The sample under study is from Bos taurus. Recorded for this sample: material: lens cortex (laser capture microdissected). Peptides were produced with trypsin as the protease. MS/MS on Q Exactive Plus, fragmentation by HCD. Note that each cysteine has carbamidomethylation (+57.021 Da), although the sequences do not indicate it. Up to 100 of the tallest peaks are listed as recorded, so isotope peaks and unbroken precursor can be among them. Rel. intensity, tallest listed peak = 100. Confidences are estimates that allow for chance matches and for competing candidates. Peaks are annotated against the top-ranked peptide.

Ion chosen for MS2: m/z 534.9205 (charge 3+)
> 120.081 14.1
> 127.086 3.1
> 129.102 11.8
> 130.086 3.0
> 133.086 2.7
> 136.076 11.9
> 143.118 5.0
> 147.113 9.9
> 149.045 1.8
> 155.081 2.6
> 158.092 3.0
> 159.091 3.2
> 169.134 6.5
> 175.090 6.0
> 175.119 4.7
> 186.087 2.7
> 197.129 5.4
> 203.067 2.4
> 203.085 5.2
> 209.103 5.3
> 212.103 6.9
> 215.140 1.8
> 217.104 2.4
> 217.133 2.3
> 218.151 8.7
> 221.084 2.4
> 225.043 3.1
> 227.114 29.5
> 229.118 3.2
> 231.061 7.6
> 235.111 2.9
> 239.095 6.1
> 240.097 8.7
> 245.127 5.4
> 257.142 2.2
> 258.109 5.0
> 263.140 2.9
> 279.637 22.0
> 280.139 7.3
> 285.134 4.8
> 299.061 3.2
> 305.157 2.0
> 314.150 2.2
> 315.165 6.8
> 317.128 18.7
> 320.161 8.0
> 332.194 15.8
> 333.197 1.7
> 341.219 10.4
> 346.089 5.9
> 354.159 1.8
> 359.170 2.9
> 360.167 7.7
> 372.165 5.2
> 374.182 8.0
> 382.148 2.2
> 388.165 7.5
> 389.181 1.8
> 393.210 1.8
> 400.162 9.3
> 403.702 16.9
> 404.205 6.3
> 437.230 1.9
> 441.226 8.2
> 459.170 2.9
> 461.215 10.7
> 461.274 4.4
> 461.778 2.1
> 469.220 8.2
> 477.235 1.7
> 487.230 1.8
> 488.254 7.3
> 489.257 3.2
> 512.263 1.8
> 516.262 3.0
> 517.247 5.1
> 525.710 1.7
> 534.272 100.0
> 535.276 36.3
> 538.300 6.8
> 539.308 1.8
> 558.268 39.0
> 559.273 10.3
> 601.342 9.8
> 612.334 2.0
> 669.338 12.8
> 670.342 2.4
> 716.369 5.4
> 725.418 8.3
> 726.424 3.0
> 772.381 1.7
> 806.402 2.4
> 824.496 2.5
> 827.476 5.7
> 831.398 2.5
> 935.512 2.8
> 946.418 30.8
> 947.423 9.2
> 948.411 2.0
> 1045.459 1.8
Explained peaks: y5 558.268; b8 946.418; y2 227.114; y5^2+ 279.637; immonium F 120.081; y4 461.215; y5 M+1 559.273; b5 601.342; b8 M+1 947.423; int PSFH 469.220; y3 374.182; b4 488.254; y5^2+ M+1 280.139; int DDD 346.089; b6 716.369; y2-18 209.103; int SFH 372.165; b4 M+1 489.257; int IDDD 459.170; b7 831.398; int SFH-18 354.159; b3 389.181
Possible peptides:
1. KMEVIDDDVPSFHA | very strong
Mods: none | Chemical formula: C70H107N17O24S | Error: +0.1 ppm | Matched intensity: 32% | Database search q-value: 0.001 | Species: Bos taurus | Neutral mass: 1601.740 Da | Termini: one end was not made by the enzyme | Stretches of unproven order: K1-E3, H13-A14